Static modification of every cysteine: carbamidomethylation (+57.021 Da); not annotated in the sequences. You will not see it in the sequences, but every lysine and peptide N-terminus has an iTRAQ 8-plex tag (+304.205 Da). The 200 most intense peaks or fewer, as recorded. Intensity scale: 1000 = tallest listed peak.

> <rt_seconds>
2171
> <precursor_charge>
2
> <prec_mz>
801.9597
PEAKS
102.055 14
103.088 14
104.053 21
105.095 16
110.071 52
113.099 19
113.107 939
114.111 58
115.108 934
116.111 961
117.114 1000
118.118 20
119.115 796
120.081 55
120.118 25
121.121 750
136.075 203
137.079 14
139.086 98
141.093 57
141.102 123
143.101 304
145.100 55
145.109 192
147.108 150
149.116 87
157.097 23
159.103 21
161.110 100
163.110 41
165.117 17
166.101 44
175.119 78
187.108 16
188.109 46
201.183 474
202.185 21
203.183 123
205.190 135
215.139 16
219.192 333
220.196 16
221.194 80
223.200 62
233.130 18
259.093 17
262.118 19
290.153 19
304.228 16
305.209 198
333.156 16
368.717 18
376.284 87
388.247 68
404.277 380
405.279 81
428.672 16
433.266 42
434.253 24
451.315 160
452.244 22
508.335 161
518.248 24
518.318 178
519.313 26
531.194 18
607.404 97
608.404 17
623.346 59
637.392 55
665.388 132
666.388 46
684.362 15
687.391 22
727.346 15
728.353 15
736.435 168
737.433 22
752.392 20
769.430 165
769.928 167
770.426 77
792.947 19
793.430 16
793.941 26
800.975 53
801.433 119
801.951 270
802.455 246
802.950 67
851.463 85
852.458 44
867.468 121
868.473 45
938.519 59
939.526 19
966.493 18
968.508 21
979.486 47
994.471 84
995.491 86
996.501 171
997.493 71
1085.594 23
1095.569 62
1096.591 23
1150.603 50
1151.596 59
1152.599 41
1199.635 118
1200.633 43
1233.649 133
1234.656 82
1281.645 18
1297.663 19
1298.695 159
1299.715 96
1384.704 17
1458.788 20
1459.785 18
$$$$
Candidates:
1. VNFAMEVGK (confidence 0.99)
Mods: only the fixed ones | Elemental formula: C58[13C]14H119N17[15N]2O19S | Explained intensity: 62% | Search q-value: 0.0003 | Protein: Pyruvate kinase (PK-like, A0A126FC30) | Taxon: Ctenopharyngodon idella | Precursor neutral mass: 1601.905 Da | Residues whose order the peaks leave open: none
Ions assigned:
451.32 y1 +K
508.34 y2 +G
607.40 y3 +V
434.25 y5++ +ME
938.52 y6 +A
1085.59 y7 +F
1199.64 y8 +N
404.28 b1 +V
518.32 b2 +N
665.39 b3 +F
736.44 b4 +A
867.47 b5 +M
996.50 b6 +E
1095.57 b7 +V
979.49 b6-NH3
376.28 a1
637.39 a3
968.51 a6
792.95 prec-H2O++
793.43 prec-NH3++
801.95 prec++
333.16 int. NFA
102.06 immonium E
104.05 immonium M
305.21 whole tag
113.11 reporter
114.11 reporter
115.11 reporter
116.11 reporter
117.11 reporter
118.12 reporter
119.12 reporter
120.12 reporter
121.12 reporter
405.28 b1 iso1
608.40 y3 iso1
666.39 b3 iso1
737.43 b4 iso1
802.46 prec++ iso1
802.95 prec++ iso2
868.47 b5 iso1
939.53 y6 iso1
1200.63 y8 iso1

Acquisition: Digest: trypsin. Data were collected on Q Exactive.